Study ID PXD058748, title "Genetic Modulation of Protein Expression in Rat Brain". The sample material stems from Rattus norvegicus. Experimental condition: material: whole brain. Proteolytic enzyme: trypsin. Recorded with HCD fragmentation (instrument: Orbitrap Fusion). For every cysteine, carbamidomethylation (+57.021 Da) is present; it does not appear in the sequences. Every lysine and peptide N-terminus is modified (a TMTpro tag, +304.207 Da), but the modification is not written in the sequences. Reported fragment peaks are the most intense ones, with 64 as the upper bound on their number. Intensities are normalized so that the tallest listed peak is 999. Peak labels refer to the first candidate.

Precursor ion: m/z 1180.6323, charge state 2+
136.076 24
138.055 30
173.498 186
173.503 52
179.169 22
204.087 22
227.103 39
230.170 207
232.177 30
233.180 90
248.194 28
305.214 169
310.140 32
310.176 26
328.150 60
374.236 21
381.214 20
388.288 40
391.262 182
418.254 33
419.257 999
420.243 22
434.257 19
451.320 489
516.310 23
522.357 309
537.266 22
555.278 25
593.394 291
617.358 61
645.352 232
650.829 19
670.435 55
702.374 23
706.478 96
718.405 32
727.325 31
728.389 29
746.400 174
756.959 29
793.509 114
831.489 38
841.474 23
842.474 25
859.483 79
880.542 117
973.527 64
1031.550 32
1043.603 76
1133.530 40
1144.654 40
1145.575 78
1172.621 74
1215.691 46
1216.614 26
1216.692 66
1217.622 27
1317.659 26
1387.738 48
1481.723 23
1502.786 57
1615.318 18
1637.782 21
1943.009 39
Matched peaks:
ion	m/z
y1	451.320
y2	522.357
y3	593.394
y4	706.478
y5	793.509
y6	880.542
y7	1043.603
y8	1144.654
y9	1215.691
y11	1387.738
b1	419.257
b2	516.310
b3	645.352
b4	746.400
b5	859.483
b6	973.527
b8	1145.575
b9	1216.614
b10	1317.659
b4-H2O	728.389
b5-H2O	841.474
a1	391.262
a3	617.358
a4	718.405
a5	831.489
int. PE	227.103
int. PET-H2O	310.140
int. PET	328.150
int. PETLN	555.278
imm Y	136.076
intact tag	305.214
y9 isotope	1216.692
b9 isotope	1217.622
Call: NPETLNGDATYSSLAAK
Confidence in the match: confident, 99%
Also possible: none in contention
Chemical formula: C90[13C]14H168N22[15N]4O35 | Calculated monoisotopic mass: 2359.2516 Da | Share of listed intensity explained: 75% | Cleavages seen: 15 of 16 | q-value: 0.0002 | Source protein: Sorbin and SH3 domain-containing protein 2 (Sorbs2, O35413) | Residues: 52-68 | Measured neutral mass: 2359.250 Da